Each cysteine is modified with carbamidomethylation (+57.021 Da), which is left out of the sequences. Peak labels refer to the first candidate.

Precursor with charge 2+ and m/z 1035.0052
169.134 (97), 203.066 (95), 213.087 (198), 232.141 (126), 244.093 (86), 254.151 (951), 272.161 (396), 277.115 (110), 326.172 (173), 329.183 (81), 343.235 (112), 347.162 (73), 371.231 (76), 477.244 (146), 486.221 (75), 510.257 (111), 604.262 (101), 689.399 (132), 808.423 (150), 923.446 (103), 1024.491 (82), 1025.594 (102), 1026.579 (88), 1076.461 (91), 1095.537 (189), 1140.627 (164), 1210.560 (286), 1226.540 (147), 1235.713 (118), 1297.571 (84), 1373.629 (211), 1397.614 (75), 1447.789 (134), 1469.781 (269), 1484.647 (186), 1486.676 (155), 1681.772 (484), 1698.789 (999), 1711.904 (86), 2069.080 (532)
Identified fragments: 510.257 -> y4, 808.423 -> y7 +NAL, 923.446 -> y8 +D, 1024.491 -> y9 +T, 1095.537 -> y10 +A, 1210.560 -> y11 +D, 1373.629 -> y12 +Y, 1698.789 -> y15 +PDL, 272.161 -> b3 +GTL, 371.231 -> b4 +V, 329.183 -> y3-H2O, 1681.772 -> y15-NH3, 254.151 -> b3-H2O, 343.235 -> a4, 213.087 -> int PD, 326.172 -> int PDL, 604.262 -> int PDLYD
Shortlist:
1. GTLVPDLYDATDNALYEAK (99%)
Mods: none; Calculated mass: 2068.0001 Da; Precursor error: -2.0 ppm; From protein: ScoMcrA-like SRA domain-containing protein (SRIMR7_19030, A0ABY3Z725); Location: 253-271; Taxon: Streptomyces rimosus; Neutral mass: 2067.996 Da; Order not fixed by the main ion series: G1-L3, P5-L7, N13-L15, Y16-K19

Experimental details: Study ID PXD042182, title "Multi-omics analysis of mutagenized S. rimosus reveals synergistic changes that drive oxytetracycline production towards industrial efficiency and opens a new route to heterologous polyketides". Sample organism: Streptomyces rimosus subsp. rimosus. Protein digestion was performed with trypsin. Spectrometer: Q Exactive HF. These are deconvoluted peaks, so an ion of higher charge, the precursor included, can appear at its 1+ m/z.